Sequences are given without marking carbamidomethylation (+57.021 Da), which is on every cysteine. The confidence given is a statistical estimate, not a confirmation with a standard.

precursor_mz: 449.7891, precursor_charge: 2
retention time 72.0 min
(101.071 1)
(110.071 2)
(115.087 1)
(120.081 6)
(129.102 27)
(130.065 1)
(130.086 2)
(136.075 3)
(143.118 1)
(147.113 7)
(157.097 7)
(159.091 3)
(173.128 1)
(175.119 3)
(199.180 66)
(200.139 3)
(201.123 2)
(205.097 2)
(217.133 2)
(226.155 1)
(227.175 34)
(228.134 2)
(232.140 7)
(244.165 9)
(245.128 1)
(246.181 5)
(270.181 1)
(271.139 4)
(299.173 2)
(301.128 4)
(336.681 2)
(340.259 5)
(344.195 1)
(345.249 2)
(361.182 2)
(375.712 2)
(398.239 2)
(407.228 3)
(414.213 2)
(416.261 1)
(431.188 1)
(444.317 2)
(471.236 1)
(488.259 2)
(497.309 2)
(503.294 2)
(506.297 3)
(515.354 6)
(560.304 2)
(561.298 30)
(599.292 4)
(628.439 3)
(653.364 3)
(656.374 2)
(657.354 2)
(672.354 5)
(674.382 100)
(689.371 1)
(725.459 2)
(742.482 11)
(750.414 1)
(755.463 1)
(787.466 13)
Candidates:
- GVNLAVVVK (about even, 50%)
- GVNIAVVVK (about even, 50%)
These differ only by I and L, which have the same mass.
Neutral mass: 897.564 Da
Labelled peaks under the best match: 129.10 a2 | 130.09 y1-NH3 | 147.11 y1 | 157.10 b2 | 246.18 y2 | 271.14 b3 | 345.25 y3 | 444.32 y4 | 515.35 y5 | 628.44 y6 | 725.46 y7-NH3 | 742.48 y7
Probable second peptide in the scan: YHIGQPFVYPK [z=3] - 244.17 y2 | 301.13 b2 | 407.23 y3 | 414.21 b3 | 471.24 b4 | 506.30 y4 | 599.29 b5 | 653.36 y5 | 750.41 y6

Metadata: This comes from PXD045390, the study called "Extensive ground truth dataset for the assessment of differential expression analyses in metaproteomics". Proteolysis: trypsin. Spectra were recorded on Orbitrap Exploris 480 using HCD fragmentation.